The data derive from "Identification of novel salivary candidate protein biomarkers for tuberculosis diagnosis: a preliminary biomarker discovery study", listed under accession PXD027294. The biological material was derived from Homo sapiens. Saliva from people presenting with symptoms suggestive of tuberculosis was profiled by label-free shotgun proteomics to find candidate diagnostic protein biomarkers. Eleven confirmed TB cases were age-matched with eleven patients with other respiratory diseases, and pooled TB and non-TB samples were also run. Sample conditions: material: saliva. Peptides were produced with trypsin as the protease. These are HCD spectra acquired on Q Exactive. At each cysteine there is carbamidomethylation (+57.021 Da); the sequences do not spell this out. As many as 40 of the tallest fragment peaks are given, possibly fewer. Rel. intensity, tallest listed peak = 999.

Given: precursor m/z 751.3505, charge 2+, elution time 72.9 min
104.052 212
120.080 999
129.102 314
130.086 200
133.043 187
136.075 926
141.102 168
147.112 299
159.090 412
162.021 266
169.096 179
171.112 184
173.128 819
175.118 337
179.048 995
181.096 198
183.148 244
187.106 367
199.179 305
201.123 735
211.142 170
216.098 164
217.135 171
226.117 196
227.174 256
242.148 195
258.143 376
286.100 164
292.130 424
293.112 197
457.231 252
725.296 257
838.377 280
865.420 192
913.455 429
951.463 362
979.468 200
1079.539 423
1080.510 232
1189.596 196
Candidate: DVMQNHLLQMLC
Reliability: 99%
Mods: only the fixed ones
Explained intensity: 23%
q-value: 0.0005
Protein match: Glucose-6-phosphate 1-dehydrogenase (G6PD, P11413)
Measured neutral mass: 1500.686 Da
Peak identities: {"M immonium": 104.052, "C(cam) immonium": 133.043, "y1": 179.048, "a2": 187.106, "y2": 292.130, "b6": 725.296, "b7": 838.377, "b8": 951.463}